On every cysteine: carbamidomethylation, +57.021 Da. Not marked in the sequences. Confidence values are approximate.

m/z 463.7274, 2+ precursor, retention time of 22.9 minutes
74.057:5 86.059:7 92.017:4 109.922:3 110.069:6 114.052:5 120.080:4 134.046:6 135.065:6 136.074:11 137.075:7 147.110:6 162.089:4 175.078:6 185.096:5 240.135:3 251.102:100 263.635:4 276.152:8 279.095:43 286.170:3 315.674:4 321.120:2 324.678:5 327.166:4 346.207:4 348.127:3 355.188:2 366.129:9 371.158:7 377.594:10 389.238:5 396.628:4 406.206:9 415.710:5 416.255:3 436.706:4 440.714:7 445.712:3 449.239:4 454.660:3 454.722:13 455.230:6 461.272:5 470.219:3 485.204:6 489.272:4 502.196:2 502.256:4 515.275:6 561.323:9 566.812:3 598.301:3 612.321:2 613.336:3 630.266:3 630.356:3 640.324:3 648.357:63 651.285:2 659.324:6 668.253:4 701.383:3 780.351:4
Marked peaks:
  147.110 y1
  276.152 y2
  389.238 y3
  561.323 y5
  648.357 y6
  324.678 y6^2
  406.206 y7^2
  279.095 b2
  366.129 b3
  651.285 b6
  780.351 b7
  630.356 y6-H2O
  315.674 y6-H2O^2
  251.102 a2
  454.722 parent-H2O^2
  136.074 immonium Y
Best candidate: DYSTALEK
Match probability: 90%
Close rivals: nothing close
Calculated monoisotopic mass: 925.4393 Da; Precursor error: +1.0 ppm; Backbone bonds with an ion: 6 of 7; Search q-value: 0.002; Specificity: one end was not made by the enzyme

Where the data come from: Source organism: Morus alba. Sample details: material: suspension culture cells; extract: total protein, phenol extraction, tryptic digest. The protease here was trypsin. Instrument: 6550 iFunnel Q-TOF LC/MS, CID.